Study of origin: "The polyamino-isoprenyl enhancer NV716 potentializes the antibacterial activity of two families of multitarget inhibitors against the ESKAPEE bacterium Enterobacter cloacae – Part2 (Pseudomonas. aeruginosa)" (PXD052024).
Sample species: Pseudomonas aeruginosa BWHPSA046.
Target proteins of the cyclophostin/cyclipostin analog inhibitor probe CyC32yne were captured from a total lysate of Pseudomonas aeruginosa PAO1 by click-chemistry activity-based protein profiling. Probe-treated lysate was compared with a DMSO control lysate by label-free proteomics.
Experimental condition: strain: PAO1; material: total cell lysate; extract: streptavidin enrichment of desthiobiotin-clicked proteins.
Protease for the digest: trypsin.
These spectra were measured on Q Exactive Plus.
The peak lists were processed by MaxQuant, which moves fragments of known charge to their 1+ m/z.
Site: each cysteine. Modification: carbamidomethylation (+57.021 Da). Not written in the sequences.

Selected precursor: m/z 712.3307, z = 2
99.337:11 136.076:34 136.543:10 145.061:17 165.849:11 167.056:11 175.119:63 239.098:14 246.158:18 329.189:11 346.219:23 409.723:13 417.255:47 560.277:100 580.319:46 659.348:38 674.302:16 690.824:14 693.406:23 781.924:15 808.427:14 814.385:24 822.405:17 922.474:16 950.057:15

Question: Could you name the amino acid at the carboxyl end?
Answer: Arginine [R].

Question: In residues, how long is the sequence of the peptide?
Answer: It has 12 residues.

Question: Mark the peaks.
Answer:
175.119: y1
346.219: y2
417.255: y3
580.319: y4
693.406: y5
808.427: y6
922.474: y7
329.189: y2-NH3
145.061: a2
136.076: imm Y

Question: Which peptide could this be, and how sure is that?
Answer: GDTNNNDLYAK(+43.01)R, high, 90%

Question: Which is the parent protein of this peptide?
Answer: Probable ferredoxin (PA1551, Q9I3G6), residues 16 to 27.

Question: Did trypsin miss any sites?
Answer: No missed sites.

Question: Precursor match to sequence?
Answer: The theoretical m/z is 712.3317, which gives an error of -1.3 ppm.

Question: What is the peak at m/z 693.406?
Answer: mz=693.406; ion=y5; description=the last 5 residues (LYAKR), charge 1+